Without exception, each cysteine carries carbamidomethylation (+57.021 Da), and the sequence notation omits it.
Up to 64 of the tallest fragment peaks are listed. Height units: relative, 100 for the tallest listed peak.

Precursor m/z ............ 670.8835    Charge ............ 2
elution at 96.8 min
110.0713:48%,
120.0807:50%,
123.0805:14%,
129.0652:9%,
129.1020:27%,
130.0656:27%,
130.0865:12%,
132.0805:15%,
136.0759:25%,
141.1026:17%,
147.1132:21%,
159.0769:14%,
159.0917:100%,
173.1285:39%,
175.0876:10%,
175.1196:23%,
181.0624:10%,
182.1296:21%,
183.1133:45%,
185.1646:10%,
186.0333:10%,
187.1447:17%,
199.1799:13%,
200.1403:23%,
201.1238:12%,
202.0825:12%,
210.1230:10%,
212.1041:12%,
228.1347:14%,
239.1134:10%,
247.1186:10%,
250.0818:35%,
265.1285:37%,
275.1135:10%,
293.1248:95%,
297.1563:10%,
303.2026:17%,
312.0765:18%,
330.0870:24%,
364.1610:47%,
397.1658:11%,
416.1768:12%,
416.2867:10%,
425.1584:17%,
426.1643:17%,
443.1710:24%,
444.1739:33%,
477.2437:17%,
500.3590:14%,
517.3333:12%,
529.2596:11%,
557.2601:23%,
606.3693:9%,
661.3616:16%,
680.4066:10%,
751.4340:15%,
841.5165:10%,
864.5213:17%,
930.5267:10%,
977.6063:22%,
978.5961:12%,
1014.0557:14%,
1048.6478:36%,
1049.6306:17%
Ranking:
- [Delta:H(2)C(2)]-EHALLAYTLGVK | 80%
- other | 20%
Annotated peaks: 293.1248 -> b2 | 110.0713 -> Imm-H | 364.1610 -> b3 | 265.1285 -> a2 | 1048.6478 -> y10 | 129.1020 -> y1-H2O | 136.0759 -> Imm-Y | 977.6063 -> y9 | 147.1132 -> y1 | 864.5213 -> y8 | 303.2026 -> y3 | 477.2437 -> b4 | 661.3616 -> b6 | 751.4340 -> y7 | 130.0865 -> y1-NH3 | 517.3333 -> y5 | 680.4066 -> y6 | 416.2867 -> y4 | 275.1135 -> b2-H2O

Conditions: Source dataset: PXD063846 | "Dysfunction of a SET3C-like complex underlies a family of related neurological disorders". Sample: Mus musculus. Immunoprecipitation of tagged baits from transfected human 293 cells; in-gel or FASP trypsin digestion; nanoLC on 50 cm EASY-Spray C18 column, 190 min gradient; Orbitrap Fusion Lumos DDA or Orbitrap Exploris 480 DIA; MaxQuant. Sample conditions: strain: Flp-In T-REx 293; material: cells; genotype: TBLR1 knockout; treatment: bait: wild-type TBLR1-mCherry. Protein digestion was performed with trypsin. For these spectra the fragmentation method was HCD.